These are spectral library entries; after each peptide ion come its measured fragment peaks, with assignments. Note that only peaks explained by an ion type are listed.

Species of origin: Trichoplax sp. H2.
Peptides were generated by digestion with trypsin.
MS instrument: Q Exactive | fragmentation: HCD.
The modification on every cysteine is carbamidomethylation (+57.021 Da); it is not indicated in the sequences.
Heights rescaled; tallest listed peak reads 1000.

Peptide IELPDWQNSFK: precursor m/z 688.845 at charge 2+
102.055(39) = immonium E,
120.081(193) = immonium F,
129.102(62) = y(1)-H2O,
130.086(30) = y(1)-NH3,
147.113(69) = y(1),
159.091(31) = immonium W,
213.086(50) = internal-PD,
215.139(388) = a(2),
243.134(1000) = b(2),
356.217(57) = b(3),
495.255(40) = y(4),
511.241(288) = y(8)^2,
567.781(51) = y(9)^2,
623.310(32) = y(5),
924.418(81) = y(7),
1004.443(18) = y(8)-NH3,
1021.472(396) = y(8),
1134.560(66) = y(9)
Confidence: 0.99

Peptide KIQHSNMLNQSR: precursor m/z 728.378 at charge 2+
110.072(131) = immonium H,
175.119(236) = y(1),
224.175(109) = b(2)-H2O,
225.099(94) = internal-HS,
262.152(82) = y(2),
266.124(73) = internal-QH,
352.232(223) = b(3)-H2O,
370.245(127) = b(3),
390.208(66) = y(3),
504.253(347) = y(4),
507.304(299) = b(4),
525.254(58) = b(9)-NH3^2,
534.755(112) = y(9)-H2O^2,
543.757(277) = y(9)^2,
598.782(644) = y(10)-H2O^2,
607.787(114) = y(10)^2,
617.339(272) = y(5),
664.331(333) = y(11)^2,
719.372(517) = prec-H2O^2,
719.862(636) = prec-NH3^2,
748.379(91) = y(6),
862.417(307) = y(7),
949.450(991) = y(8),
1086.508(1000) = y(9),
1214.565(283) = y(10),
1327.638(72) = y(11)
Confidence: 0.99